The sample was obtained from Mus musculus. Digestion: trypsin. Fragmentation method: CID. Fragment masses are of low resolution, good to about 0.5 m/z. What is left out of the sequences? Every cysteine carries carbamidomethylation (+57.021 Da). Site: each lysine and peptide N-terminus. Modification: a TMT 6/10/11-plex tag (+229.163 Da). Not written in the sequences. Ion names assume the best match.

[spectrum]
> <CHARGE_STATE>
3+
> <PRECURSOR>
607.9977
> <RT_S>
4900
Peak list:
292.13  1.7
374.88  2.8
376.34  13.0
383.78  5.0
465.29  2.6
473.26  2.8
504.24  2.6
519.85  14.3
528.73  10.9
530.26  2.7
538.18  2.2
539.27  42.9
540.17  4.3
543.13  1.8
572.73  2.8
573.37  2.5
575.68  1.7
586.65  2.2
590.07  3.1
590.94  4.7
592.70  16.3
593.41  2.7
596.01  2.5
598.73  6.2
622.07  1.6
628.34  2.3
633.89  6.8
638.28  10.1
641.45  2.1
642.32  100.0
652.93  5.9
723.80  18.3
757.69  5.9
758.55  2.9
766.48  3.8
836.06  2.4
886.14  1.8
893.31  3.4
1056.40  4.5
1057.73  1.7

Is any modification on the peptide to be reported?
No.

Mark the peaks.
376.34,y1 +K
539.27,y2 +Y
638.28,y3 +V
766.48,y4 +Q
383.78,y4++
465.29,y5++ +Y
573.37,y7++ +ES
893.31,b6
1056.40,b7 +Y
528.73,b7++
592.70,b8++ +Q
642.32,b9++ +V
723.80,b10++ +Y
519.85,b7-H2O++
540.17,y2 iso1

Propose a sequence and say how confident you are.
ATFQESYQVYK
Estimated confidence: 99%

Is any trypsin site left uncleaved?
No missed sites.